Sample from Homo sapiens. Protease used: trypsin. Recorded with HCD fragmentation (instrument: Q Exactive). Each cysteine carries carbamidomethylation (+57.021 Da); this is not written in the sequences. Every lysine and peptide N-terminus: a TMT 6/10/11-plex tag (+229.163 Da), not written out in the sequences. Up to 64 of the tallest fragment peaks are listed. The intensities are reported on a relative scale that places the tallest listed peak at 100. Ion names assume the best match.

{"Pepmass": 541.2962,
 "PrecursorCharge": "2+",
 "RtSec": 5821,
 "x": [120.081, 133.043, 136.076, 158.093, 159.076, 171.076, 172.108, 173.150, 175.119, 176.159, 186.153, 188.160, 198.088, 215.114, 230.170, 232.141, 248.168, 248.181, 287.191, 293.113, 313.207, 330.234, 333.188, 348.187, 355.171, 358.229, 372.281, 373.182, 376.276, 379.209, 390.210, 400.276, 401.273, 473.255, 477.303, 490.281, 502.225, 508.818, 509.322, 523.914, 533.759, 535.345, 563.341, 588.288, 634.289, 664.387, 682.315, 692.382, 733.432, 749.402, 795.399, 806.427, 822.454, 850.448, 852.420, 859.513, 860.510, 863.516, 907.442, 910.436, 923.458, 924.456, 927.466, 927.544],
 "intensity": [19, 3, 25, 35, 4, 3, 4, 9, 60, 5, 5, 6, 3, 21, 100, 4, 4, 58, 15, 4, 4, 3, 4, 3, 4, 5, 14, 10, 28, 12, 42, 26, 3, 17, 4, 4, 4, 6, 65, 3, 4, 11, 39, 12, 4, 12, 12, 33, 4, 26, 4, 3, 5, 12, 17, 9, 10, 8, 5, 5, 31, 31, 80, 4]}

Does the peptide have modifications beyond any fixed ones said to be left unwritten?
No modifications to list.

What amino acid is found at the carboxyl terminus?
Arginine, written R.

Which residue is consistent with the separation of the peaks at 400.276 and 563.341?
The gap equals 163.065 and corresponds to tyrosine (Y), which has a residue mass of 163.063.

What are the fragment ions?
230.17 tag ion | 175.12 y1 | 390.21 y4 | 563.34 b3 | 158.09 y1-NH3 | 692.38 b4 | 749.40 b5 | 400.28 b2 | 136.08 Imm-Y | 215.11 y2-NH3 | 287.19 b1 | 372.28 a2 | 682.32 y6 | 664.39 a4 | 850.45 b6 | 535.35 a3 | 373.18 y4-NH3 | 822.45 a6 | 232.14 y2 | 795.40 y7 | 333.19 y3 | 502.23 y5-NH3

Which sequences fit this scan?
- GLYEGTGR (prob. 99%)

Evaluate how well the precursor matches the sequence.
Referenced to the computed m/z of 541.2956, the error is +1.1 ppm.

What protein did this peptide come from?
DNA (cytosine-5)-methyltransferase 3A (DNMT3A, Q9Y6K1), residues 722 to 729; the same sequence is also encoded elsewhere (other genes: 1).